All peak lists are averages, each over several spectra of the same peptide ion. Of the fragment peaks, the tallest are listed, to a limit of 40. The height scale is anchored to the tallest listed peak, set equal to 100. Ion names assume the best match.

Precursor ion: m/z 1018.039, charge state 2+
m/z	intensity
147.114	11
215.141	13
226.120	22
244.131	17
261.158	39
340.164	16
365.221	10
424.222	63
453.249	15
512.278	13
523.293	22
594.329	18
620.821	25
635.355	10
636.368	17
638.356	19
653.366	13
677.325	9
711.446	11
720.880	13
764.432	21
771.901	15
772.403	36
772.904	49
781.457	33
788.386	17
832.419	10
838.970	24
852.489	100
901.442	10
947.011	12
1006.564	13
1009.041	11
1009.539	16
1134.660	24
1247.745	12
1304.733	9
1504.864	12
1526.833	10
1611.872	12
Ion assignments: y1 at 147.114, y2 at 261.158, y3 at 424.222, y4 at 523.293, y6 at 764.432, y8 at 1006.564, y9 at 1134.660, y10 at 1247.745, y14^2 at 781.457, y15^2 at 838.970, y17^2 at 947.011, b3 at 244.131, b16 at 1611.872, b3-H2O at 226.120, precursor-H2O^2 at 1009.041, precursor-NH3^2 at 1009.539
Candidate sequences:
- AATDN[Deamidated]GGSLIKELQLVYNK (very strong, 99%)
PTMs: deamidation on N5 | Chemical formula: C89H147N23O31 | Bond coverage: 12 of 18 | Residues the ladder does not order: G6-L9, E12-L13, Q14-L15

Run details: Material from Escherichia coli was analysed. Dissociation method: HCD.